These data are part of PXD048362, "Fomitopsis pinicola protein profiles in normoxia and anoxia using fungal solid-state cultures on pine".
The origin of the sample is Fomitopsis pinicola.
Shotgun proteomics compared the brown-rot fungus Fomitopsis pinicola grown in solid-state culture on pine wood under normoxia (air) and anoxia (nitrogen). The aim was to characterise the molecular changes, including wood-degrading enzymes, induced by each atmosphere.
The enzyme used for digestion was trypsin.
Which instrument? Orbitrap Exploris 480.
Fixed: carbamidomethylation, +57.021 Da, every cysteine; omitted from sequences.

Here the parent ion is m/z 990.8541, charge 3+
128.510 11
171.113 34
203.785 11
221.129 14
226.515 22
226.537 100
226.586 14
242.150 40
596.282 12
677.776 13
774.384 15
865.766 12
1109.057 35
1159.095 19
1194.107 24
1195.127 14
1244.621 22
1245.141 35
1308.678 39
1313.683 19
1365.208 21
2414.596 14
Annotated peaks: y7 at 774.384; y20(2+) at 1109.057; y22(2+) +AV at 1194.107; y23(2+) +T at 1244.621; y25(2+) +GA at 1308.678; y26(2+) +L at 1365.208; b2 +AV at 171.113; b3 +A at 242.150
Best hit: AVALGATAVGIGRPFLYAFSAYGQEGVER
Chance of being right: 90%
Mods: none; Molecular formula: C136H208N36O39; Bonds covered: 7 of 28; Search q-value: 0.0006; Observed mass: 2969.540 Da; Order not shown by the fragments: A1-V2, G5-A6, A8-V9, G10-Y22, G23-R29